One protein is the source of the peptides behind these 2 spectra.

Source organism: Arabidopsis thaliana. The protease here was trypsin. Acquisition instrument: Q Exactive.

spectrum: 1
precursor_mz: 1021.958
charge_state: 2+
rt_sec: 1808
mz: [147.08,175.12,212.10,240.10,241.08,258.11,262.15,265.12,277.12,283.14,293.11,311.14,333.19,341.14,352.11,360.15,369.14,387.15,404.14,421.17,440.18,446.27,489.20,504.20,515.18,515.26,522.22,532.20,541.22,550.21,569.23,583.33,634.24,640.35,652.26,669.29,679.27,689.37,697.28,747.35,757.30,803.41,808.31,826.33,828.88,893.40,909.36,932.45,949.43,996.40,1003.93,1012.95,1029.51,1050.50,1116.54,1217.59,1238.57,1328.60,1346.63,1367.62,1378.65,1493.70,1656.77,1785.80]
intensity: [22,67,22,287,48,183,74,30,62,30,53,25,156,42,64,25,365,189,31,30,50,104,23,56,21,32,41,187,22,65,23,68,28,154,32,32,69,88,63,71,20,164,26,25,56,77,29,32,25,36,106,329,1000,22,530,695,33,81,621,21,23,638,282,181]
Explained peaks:
- 175.12: y(1)
- 240.10: b(2)-H2O
- 241.08: b(2)-NH3
- 258.11: b(2)
- 262.15: y(2)
- 265.12: int. EY-CO
- 277.12: int. FE
- 283.14: int. YF-CO
- 293.11: int. EY
- 311.14: int. YF
- 333.19: y(3)
- 369.14: b(3)-H2O
- 387.15: b(3)
- 421.17: int. QEY
- 440.18: int. EYF
- 446.27: y(4)
- 515.26: y(9)++
- 522.22: a(4)
- 532.20: b(4)-H2O
- 550.21: b(4)
- 583.33: y(5)
- 640.35: y(6)
- 669.29: a(5)
- 679.27: b(5)-H2O
- 697.28: b(5)
- 747.35: y(13)++
- 803.41: y(7)
- 808.31: b(6)-H2O
- 826.33: b(6)
- 828.88: y(14)++
- 893.40: y(15)++
- 909.36: b(7)-H2O
- 932.45: y(8)
- 996.40: b(8)-H2O
- 1012.95: p-H2O++
- 1029.51: y(9)
- 1116.54: y(10)
- 1217.59: y(11)
- 1328.60: y(12)-H2O
- 1346.63: y(12)
- 1493.70: y(13)
- 1656.77: y(14)
- 1785.80: y(15)
Top hit: EQEYFETSPEYGHLASR
Estimated probability: 99%

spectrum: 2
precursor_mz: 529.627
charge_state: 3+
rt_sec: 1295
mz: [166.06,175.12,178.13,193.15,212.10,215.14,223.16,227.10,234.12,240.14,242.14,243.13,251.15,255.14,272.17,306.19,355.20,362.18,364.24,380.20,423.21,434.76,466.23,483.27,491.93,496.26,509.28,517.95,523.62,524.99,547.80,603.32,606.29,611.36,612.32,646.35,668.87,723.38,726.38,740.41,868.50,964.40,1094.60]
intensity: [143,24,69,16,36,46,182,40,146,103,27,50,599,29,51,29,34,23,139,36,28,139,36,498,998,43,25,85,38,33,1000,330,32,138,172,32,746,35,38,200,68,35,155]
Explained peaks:
- 175.12: y(1)
- 212.10: int. PN
- 215.14: int. LE-CO
- 223.16: a(2)
- 227.10: int. EP
- 242.14: y(4)++
- 243.13: int. LE
- 251.15: b(2)
- 255.14: y(2)-NH3
- 272.17: y(2)
- 306.19: y(5)++
- 355.20: int. PEK
- 362.18: int. HLE-H2O
- 364.24: b(3)
- 380.20: int. HLE
- 434.76: y(7)++
- 483.27: y(4)
- 491.93: y(12)+++
- 523.62: p-H2O+++
- 547.80: y(9)++
- 603.32: y(10)-H2O++
- 611.36: y(5)
- 612.32: y(10)++
- 668.87: y(11)++
- 723.38: y(6)-NH3
- 740.41: y(6)
- 868.50: y(7)
- 1094.60: y(9)
Top hit: LHLEPEKEKPNPR
Estimated probability: 99%

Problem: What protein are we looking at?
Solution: Phragmoplastin DRP1C (DRP1C, Q8LF21).

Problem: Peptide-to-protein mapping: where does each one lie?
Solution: EQEYFETSPEYGHLASR (262-278), LHLEPEKEKPNPR (496-508).

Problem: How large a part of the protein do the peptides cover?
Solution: The sequence coverage is 30 of 614 residues, equal to 5%.